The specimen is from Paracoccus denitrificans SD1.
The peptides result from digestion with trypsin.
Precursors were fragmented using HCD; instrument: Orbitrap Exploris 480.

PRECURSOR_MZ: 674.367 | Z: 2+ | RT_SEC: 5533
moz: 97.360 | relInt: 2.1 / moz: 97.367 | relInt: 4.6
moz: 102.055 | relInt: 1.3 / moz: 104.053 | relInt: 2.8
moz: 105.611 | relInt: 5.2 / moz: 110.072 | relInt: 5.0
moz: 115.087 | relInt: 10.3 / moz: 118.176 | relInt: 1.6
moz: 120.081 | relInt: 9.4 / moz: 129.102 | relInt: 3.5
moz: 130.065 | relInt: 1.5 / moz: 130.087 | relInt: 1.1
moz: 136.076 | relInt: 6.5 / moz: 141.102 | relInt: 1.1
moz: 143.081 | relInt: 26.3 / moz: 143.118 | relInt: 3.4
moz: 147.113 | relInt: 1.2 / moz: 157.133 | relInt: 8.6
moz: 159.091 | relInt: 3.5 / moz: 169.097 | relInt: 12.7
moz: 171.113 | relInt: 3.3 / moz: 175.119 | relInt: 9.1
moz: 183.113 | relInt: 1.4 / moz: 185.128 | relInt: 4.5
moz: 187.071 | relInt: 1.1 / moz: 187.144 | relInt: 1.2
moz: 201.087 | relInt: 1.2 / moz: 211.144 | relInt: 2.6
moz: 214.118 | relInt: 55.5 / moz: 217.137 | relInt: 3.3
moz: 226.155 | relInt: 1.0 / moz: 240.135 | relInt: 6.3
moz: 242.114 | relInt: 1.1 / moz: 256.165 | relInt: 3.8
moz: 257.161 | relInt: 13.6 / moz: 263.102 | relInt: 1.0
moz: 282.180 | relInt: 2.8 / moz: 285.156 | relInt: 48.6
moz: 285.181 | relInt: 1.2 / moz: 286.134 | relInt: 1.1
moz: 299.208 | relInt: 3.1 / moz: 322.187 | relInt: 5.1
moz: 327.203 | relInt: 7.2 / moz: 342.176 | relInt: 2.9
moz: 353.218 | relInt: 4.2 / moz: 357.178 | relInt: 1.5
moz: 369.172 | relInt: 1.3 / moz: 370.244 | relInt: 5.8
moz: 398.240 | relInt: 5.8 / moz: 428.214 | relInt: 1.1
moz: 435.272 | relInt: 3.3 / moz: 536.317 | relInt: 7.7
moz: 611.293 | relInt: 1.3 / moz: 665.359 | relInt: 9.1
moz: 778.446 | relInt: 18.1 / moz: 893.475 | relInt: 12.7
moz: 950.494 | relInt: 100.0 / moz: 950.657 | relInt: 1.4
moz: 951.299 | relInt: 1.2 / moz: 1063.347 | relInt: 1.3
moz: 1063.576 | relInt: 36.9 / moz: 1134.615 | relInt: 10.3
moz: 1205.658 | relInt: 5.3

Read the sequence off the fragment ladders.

The 2+ precursor at m/z 674.367 corresponds to a neutral mass of 1346.719 Da.

The y ions, taken from the C-terminus, build up from water plus a proton (19.018):
y1 175.119: +156.101 = R
y2 322.187: +147.068 = F
y3 435.272: +113.085 = L/I
y4 536.317: +101.045 = T
y5 665.359: +129.042 = E
y6 778.446: +113.087 = L/I
y7 893.475: +115.029 = D
y8 950.494: +57.019 = G
y9 1063.576: +113.082 = L/I
y10 1134.615: +71.039 = A
y11 1205.658: +71.043 = A
Delta mass, final y ion to intact peptide (MH+): 142.07 = perhaps A + A

The b ions, taken from the N-terminus, build up from a proton (1.007):
b2 143.081: +142.074 = perhaps A + A
b3 214.118: +71.037 = A
b4 285.156: +71.038 = A
b5 398.240: +113.084 = L/I

Putting the steps together: (142.074 Da)AALGDLETLFR. This is not a full sequence. Any L could be I.

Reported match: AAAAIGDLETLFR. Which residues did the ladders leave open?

142.074 = AA (calculated 142.074)
The peptide's calculated mass is 1346.719 Da.

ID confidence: 0.99
Fragment assignments:
102.055,imm(E)
115.087,a(2)
120.081,imm(F)
143.081,b(2)
143.118,internal IG-28
157.133,internal AI-28
171.113,internal IG
175.119,y(1)
185.128,internal AI
214.118,b(3)
256.165,internal AAI
257.161,a(4)
285.156,b(4)
322.187,y(2)
327.203,internal AAAI
357.178,internal AIGD
370.244,a(5)
398.240,b(5)
435.272,y(3)
536.317,y(4)
665.359,y(5)
778.446,y(6)
893.475,y(7)
950.494,y(8)
1063.576,y(9)
1134.615,y(10)
1205.658,y(11)